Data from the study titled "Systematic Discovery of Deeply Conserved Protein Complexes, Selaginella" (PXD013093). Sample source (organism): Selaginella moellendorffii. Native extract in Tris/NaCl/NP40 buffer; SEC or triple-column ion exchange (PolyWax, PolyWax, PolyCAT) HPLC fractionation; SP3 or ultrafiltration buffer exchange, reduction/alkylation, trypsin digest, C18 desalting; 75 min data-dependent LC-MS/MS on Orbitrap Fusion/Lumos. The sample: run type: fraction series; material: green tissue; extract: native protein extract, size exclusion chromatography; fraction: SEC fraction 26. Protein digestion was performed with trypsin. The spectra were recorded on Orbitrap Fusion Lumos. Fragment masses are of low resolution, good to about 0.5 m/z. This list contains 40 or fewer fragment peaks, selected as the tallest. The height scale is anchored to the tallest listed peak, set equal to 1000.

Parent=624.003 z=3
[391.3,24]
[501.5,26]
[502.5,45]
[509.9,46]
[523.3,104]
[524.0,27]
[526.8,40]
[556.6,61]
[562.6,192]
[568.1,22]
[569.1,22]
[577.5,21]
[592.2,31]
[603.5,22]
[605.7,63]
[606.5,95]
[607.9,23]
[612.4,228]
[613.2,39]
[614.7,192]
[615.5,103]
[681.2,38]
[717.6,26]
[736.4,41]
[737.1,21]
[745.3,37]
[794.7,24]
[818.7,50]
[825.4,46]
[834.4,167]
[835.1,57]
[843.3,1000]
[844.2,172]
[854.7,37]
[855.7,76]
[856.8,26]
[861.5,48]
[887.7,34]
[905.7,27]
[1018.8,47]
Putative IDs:
- GKPVQGFNHSTTTLLNR (prob. 90%)
Explained intensity: 45% | Species: Selaginella moellendorffii | Neutral mass: 1868.987 Da
Assigned peaks: 526.8 [b10^2], 562.6 [y15^3], 577.5 [b11^2], 717.6 [y6], 818.7 [y7], 834.4 [y15-17^2 or y15-18^2], 843.3 [y15^2], 905.7 [y8]